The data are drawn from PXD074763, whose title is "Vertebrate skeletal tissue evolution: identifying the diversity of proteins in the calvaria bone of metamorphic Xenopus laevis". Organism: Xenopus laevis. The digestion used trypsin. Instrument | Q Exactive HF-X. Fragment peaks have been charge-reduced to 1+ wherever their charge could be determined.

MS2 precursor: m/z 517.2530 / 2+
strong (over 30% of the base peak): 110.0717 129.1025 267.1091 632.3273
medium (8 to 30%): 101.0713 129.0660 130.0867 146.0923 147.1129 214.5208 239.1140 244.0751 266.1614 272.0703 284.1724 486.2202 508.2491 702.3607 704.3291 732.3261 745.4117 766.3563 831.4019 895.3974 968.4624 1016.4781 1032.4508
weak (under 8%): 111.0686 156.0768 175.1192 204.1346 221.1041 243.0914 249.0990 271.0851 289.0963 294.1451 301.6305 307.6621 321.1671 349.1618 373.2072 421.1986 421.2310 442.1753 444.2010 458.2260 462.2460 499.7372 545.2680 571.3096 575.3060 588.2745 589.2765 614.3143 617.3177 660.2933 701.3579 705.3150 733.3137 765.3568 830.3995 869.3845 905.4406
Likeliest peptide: QC(cam)LGGPHHK [99%]
Modifications: carbamidomethylation on C2; Monoisotopic mass: 1032.4923 Da; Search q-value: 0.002; Precursor neutral mass: 1032.491 Da; Cleavage: one end was not made by the enzyme
Explained peaks:
  147.1129 y(1)+
  284.1724 y(2)+
  421.2310 y(3)+
  575.3060 y(5)+
  632.3273 y(6)+
  745.4117 y(7)+
  373.2072 y(7)++
  905.4406 y(8)+
  289.0963 b(2)+
  444.2010 b(8)++
  129.1025 y(1)-H2O+
  130.0867 y(1)-NH3+
  266.1614 y(2)-H2O+
  271.0851 b(2)-H2O+
  272.0703 b(2)-NH3+
  442.1753 b(4)-NH3+
  732.3261 b(7)-H2O+
  733.3137 b(7)-NH3+
  869.3845 b(8)-H2O+
  101.0713 a(1)+
  508.2491 prec-H2O++
  349.1618 GGPH internal
  110.0717 imm H